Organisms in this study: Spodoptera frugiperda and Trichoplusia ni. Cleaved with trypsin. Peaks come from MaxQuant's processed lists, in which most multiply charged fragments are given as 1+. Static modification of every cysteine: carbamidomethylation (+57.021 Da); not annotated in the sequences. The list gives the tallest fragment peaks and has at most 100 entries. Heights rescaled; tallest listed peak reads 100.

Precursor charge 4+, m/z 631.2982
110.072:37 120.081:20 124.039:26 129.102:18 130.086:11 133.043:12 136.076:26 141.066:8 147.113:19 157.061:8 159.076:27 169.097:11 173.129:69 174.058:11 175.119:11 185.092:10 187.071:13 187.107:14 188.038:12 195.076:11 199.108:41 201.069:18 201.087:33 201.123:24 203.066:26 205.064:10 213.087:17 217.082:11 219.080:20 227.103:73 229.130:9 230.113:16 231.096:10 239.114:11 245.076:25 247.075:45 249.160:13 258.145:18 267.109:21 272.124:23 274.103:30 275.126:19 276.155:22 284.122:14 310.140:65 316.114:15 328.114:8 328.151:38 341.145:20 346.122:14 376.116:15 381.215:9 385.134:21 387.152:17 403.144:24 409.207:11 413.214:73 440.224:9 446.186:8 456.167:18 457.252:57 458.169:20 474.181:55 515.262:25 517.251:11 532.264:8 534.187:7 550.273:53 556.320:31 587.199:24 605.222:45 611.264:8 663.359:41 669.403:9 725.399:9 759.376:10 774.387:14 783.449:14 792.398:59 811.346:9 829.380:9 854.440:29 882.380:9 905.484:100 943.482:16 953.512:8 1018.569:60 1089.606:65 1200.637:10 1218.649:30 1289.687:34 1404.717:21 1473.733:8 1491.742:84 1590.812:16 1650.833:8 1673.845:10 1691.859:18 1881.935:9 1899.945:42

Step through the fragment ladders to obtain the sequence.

The precursor appears at m/z 631.2982 with charge 4+; its neutral mass is 2521.164 Da.

y series from the C-terminal end, starting value H2O + H+ (19.018):
y1 147.113: +128.095 = K
y2 276.155: +129.042 = E
y3 413.214: +137.059 = H
y4 550.273: +137.059 = H
y5 663.359: +113.086 = L/I
y6 792.398: +129.039 = E
y7 905.484: +113.086 = L/I
y8 1018.569: +113.085 = L/I
y9 1089.606: +71.037 = A
y10 1218.649: +129.043 = E
y11 1289.687: +71.038 = A
y12 1404.717: +115.030 = D
y13 1491.742: +87.025 = S
y14 1590.812: +99.070 = V
y15 1691.859: +101.047 = T
From the last y ion up to MH+: 830.31 = an open gap

From a start of one proton (1.007), the b ions read from the N-terminal end:
b2 247.075: +246.068 = a gap that fits D + M (order open)
b3 376.116: +129.041 = E
b5 534.187: +158.071 = a gap that fits A + S, or G + T (order open)
b6 605.222: +71.035 = A

Joining the ladders at b 605.222 and y 1691.859: 226.10 = a gap that fits E + P (order open)

Putting the steps together: [gap 246.068]E[gap 158.071]A[gap 226.10]TVSDAEALLELHHEK. This is not a full sequence. Each L may be isoleucine.

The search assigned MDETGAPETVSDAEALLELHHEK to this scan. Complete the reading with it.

246.068: MD, 246.067 by calculation
158.071: TG, 158.069 by calculation
226.10: PE, 226.095 by calculation
Peptide mass: 2521.164 Da (calculated).

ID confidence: 0.99
Peak annotations: 110.072 (Imm-H); 129.102 (y1-H2O); 130.086 (y1-NH3); 141.066 (internal TG-H2O); 147.113 (y1); 159.076 (internal TG); 169.097 (internal AP); 173.129 (internal TV-CO); 187.071 (internal DA); 187.107 (internal VS); 199.108 (internal PE-CO); 201.087 (internal AE); 201.123 (internal TV); 203.066 (internal SD); 213.087 (internal ET-H2O); 217.082 (internal DE-CO); 219.080 (a2); 227.103 (internal PE); 230.113 (internal TGA); 231.096 (internal ET); 239.114 (internal HE-CO); 245.076 (internal DE); 247.075 (b2); 258.145 (y2-H2O); 267.109 (internal HE); 272.124 (internal AEA); 274.103 (internal SDA); 275.126 (internal HH); 276.155 (y2); 310.140 (internal PET-H2O); 316.114 (internal DAE); 328.114 (internal DET-H2O); 328.151 (internal PET); 346.122 (internal DET); 376.116 (b3); 387.152 (internal DAEA); 403.144 (internal DETG); 413.214 (y3); 517.251 (internal ELHH); 532.264 (y4-H2O); 534.187 (b5); 550.273 (y4); 605.222 (b6); 663.359 (y5); 759.376 (y21+++); 774.387 (y6-H2O); 792.398 (y6); 905.484 (y7); 1018.569 (y8); 1089.606 (y9); 1200.637 (y10-H2O); 1218.649 (y10); 1289.687 (y11); 1404.717 (y12); 1473.733 (y13-H2O); 1491.742 (y13); 1590.812 (y14); 1673.845 (y15-H2O); 1691.859 (y15); 1899.945 (y17-H2O)